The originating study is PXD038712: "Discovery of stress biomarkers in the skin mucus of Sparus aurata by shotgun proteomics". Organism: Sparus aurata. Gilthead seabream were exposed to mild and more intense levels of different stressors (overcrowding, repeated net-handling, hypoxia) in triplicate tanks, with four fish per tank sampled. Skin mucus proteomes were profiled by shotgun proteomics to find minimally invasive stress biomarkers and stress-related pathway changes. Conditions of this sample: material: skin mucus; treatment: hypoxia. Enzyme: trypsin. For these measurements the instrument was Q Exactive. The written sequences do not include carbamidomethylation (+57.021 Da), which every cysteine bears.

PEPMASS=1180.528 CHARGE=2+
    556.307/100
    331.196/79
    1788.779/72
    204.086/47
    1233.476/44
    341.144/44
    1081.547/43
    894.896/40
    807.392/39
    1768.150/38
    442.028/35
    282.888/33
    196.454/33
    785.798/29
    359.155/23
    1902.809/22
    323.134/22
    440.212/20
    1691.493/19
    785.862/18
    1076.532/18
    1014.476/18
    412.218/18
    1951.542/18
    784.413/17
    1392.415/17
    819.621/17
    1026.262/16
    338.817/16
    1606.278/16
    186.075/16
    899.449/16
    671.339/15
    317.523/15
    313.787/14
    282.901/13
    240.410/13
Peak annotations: {"331.196": "y3", "556.307": "y5", "671.339": "y6", "784.413": "y7", "899.449": "y8", "1014.476": "y9", "1788.779": "y18", "894.896": "y18^2", "1902.809": "y19", "359.155": "b3", "341.144": "b3-H2O", "440.212": "b4-H2O"}
Possible peptides:
#1 ETQVNPSSGGSTSNDDLDPQPSK: 0.90
Mods: none; Molecular formula: C94H150N28O43; Theoretical neutral mass: 2359.0412 Da; Explained intensity: 43%; Bonds covered: 9 of 22; Protein match: Proline rich mitotic checkpoint control factor (PRCC, A0A671VWI3); Species: Sparus aurata; Observed mass: 2359.041 Da